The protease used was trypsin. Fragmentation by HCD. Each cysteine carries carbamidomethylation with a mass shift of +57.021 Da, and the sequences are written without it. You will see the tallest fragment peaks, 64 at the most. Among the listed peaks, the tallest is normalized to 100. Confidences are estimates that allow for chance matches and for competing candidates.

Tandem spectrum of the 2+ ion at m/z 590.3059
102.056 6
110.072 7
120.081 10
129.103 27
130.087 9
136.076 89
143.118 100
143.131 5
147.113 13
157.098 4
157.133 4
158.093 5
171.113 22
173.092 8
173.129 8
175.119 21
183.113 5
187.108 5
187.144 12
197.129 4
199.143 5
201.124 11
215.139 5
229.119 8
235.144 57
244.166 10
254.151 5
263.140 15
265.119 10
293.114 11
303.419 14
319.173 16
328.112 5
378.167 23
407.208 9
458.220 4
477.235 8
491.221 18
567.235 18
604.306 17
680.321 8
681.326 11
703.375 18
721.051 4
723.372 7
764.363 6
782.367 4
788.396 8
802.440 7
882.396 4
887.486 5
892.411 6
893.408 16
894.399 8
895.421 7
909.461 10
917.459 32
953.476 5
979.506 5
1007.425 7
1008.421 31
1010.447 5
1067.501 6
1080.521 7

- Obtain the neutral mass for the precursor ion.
  1178.597 Da. Working: subtract the proton mass 1.00728 from the m/z, then multiply by 2.

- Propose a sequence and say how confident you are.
  #1 VYDVVIGDGSR (0.99)

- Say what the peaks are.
  175.119 (y1), 319.173 (y3), 491.221 (y5), 604.306 (y6), 703.375 (y7), 802.440 (y8), 263.140 (b2), 378.167 (b3), 477.235 (b4), 158.093 (y1-NH3), 235.144 (a2), 136.076 (Y immonium)

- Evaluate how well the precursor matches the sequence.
  The theoretical value, m/z 590.3039, yields a relative error of +3.5 ppm.

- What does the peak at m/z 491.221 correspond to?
  That peak, m/z 491.221, is y5: the last 5 residues (GDGSR), charge 1+.

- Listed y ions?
  y1, y3, y5, y6, y7 and y8.